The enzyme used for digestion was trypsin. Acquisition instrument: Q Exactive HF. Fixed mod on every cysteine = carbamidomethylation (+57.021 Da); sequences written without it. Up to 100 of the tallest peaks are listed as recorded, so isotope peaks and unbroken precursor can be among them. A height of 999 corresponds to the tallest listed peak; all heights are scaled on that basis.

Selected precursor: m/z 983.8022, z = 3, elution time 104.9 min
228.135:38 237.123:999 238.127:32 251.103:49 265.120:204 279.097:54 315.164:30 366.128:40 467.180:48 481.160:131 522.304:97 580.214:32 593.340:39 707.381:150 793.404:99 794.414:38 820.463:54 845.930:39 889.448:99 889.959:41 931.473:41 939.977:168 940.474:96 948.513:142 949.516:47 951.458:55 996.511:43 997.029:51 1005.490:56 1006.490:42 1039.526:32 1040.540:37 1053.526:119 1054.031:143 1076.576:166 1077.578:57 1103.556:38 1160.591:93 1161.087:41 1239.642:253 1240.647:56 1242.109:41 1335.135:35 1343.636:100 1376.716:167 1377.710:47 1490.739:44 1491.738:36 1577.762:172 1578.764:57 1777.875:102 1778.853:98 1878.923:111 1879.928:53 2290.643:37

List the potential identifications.
TYSDYDVNLTSLSNHYQQLNASIFR [near certain]

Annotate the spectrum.
a2+ 237.12, y10+ 1239.64, b2+ 265.12, y13+ 1577.76, y16++ 939.98, y11+ 1376.72, y9+ 1076.58, y6+ 707.38, y18++ iso1 1054.03, y8+ 948.51, y18++ 1053.53, y16+ 1878.92, y15+ 1777.88, y15++ 889.45, y4+ 522.30, y16++ iso1 940.47, y20++ 1160.59, y9+ iso1 1077.58, y13+ iso1 1578.76, y10+ iso1 1240.65, internal DY 279.10, y7+ 820.46, y16+ iso1 1879.93, internal YS 251.10, b4+ 467.18, y8+ iso1 949.52, y11+ iso1 1377.71, y12+ 1490.74, y17++ 996.51, y16-NH3++ 931.47, y21++ 1242.11, y20++ iso1 1161.09, internal YSD 366.13, y5+ 593.34, y14++ 845.93, internal NL 228.14, y12+ iso1 1491.74, a2+ iso1 238.13, internal LSN 315.16

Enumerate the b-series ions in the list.
b2 and b4.

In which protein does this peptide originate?
Glucosyltransferase (IGS65_003950, A0AAX1K4B5), residues 447 to 471 (not unique: other genes encoding it, 2).

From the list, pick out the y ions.
y4, y5, y6, y7, y8, y9, y10, y11, y12, y13, y14, y15, y16, y17, y18, y20 and y21.